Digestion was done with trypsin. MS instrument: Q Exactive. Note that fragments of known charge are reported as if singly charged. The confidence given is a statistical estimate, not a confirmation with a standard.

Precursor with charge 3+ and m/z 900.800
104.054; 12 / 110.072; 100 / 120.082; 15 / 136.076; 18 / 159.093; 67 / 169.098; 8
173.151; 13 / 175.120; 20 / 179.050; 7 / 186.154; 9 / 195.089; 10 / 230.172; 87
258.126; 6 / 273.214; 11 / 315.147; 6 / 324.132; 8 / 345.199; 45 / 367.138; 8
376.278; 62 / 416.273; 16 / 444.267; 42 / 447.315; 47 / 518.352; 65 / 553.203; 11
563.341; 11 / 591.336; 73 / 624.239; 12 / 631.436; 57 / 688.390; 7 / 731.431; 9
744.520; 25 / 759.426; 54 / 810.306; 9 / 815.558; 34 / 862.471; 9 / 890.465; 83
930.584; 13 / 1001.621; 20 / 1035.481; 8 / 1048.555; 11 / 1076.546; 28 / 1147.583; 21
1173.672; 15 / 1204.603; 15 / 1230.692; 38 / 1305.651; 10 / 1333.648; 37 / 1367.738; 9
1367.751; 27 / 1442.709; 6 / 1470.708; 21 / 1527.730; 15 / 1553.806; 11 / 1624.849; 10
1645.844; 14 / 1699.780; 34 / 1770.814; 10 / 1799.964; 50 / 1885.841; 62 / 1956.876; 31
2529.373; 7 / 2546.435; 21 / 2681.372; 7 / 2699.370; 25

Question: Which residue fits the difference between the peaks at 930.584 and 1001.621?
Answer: They sit 71.037 apart, and that matches alanine (A) (residue mass 71.037).

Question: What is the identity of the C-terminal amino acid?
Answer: K (lysine).

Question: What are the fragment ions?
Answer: 104.054 imm M; 110.072 imm H; 120.082 imm F; 159.093 imm W; 169.098 int. PA; 195.089 int. HG; 230.172 tag ion; 258.126 int. WA; 315.147 int. WAG; 324.132 int. GEH; 345.199 b1; 367.138 int. HGGD; 376.278 y1; 416.273 a2; 444.267 b2; 447.315 y2; 518.352 y3; 563.341 a3; 591.336 b3; 631.436 y4; 688.390 b4; 731.431 a5; 744.520 y5; 759.426 b5; 815.558 y6; 862.471 a6; 890.465 b6; 930.584 y7; 1001.621 y8; 1035.481 b18++; 1048.555 a7; 1076.546 b7; 1147.583 b8; 1173.672 y10; 1204.603 b9; 1230.692 y11; 1305.651 a10; 1333.648 b10; 1367.751 y12; 1442.709 a11; 1470.708 b11; 1527.730 b12; 1553.806 y14; 1624.849 y15; 1699.780 b14; 1770.814 b15; 1885.841 b16; 1956.876 b17

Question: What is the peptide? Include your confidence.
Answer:
* (tmt)-DVFPAMWAGEHGGDADAIIAAK(tmt) (prob. 0.99)

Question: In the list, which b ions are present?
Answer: b1, b2, b3, b4, b5, b6, b7, b8, b9, b10, b11, b12, b14, b15, b16, b17 and b18.